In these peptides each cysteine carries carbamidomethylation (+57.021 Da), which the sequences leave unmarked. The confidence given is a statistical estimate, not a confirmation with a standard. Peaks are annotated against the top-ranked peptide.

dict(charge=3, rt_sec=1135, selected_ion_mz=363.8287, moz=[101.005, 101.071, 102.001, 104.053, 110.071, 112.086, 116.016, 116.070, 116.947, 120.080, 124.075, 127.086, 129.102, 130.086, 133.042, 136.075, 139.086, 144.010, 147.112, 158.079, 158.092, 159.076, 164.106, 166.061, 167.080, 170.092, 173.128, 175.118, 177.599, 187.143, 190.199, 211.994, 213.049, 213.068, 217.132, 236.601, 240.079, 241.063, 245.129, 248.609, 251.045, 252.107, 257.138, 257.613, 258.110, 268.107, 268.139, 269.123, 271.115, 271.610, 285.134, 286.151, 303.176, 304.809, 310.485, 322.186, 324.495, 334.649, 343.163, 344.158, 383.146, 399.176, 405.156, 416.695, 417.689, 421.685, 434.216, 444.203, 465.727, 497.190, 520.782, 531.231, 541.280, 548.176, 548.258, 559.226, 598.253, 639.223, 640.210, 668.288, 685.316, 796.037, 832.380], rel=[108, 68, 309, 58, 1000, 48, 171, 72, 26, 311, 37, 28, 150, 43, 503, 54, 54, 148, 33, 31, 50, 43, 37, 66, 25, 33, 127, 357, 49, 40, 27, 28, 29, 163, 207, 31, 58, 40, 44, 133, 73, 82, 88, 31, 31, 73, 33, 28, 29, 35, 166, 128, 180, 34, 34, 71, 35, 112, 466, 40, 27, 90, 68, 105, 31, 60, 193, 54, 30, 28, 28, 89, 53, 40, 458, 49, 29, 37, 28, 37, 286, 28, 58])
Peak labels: 175.118: y1 +R | 303.176: y2 +Q | 434.216: y3 +M | 548.258: y4 +N | 685.316: y5 +H | 343.163: y5 2+ | 832.380: y6 +F | 416.695: y6 2+ | 310.485: y7 3+ +P | 405.156: b3 +CPF | 271.610: b4 2+ +H | 158.092: y1-NH3 | 286.151: y2-NH3 | 531.231: y4-NH3 | 668.288: y5-NH3 | 334.649: y5-NH3 2+ | 240.079: b2-H2O | 639.223: b5-NH3 | 133.042: a1 | 217.132: int PF-CO | 245.129: int PF | 252.107: int HN | 257.138: int FH-CO | 285.134: int FH | 383.146: int HNM | 399.176: int FHN | 101.071: imm. Q | 104.053: imm. M | 110.071: imm. H | 112.086: imm. R-NH3 | 120.080: imm. F
Proposed peptides:
#1 CPFHNMQR	0.99
Modified residues: only the fixed ones; Molecular formula: C45H68N16O12S2; Matched intensity: 64%; Backbone bonds with an ion: 7 of 7; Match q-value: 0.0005; Measured neutral mass: 1088.464 Da; Order taken from the database: none

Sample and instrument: Enzymatic digestion was performed using trypsin. The instrument was Q Exactive, and the fragmentation method was HCD.